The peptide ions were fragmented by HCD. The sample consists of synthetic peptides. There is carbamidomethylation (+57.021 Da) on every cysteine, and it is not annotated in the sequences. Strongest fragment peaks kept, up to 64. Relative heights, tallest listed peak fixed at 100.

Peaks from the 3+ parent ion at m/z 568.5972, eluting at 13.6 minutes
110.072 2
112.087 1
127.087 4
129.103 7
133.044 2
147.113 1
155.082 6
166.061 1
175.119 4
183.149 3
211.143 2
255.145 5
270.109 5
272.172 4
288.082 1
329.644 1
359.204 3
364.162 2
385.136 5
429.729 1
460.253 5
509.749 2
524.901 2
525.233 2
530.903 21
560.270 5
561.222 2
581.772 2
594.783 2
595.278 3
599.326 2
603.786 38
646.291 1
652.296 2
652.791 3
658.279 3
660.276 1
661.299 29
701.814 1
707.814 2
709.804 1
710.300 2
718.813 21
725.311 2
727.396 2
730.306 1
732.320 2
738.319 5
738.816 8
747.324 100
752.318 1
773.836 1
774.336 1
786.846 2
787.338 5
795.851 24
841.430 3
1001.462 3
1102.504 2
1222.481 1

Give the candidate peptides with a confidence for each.
#1 IPGDDSTCNQRTSPR, 99%

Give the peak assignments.
* 175.119 = y1 +R
* 272.172 = y2 +P
* 359.204 = y3 +S
* 460.253 = y4 +T
* 429.729 = y7^2 +NQR
* 509.749 = y8^2 +C
* 560.270 = y9^2 +T
* 603.786 = y10^2 +S
* 661.299 = y11^2 +D
* 718.813 = y12^2 +D
* 747.324 = y13^2 +G
* 795.851 = y14^2 +P
* 530.903 = y14^3
* 211.143 = b2 +IP
* 255.145 = y2-NH3
* 599.326 = y5-NH3
* 841.430 = y7-NH3
* 1001.462 = y8-NH3
* 1102.504 = y9-NH3
* 594.783 = y10-H2O^2
* 595.278 = y10-NH3^2
* 652.296 = y11-H2O^2
* 652.791 = y11-NH3^2
* 709.804 = y12-H2O^2
* 710.300 = y12-NH3^2
* 738.319 = y13-H2O^2
* 738.816 = y13-NH3^2
* 786.846 = y14-H2O^2
* 787.338 = y14-NH3^2
* 183.149 = a2
* 127.087 = PG-CO internal
* 155.082 = PG internal
* 270.109 = PGD internal
* 288.082 = GDD internal
* 385.136 = PGDD internal
* 112.087 = imm(R-NH3)
* 133.044 = imm(C(cam))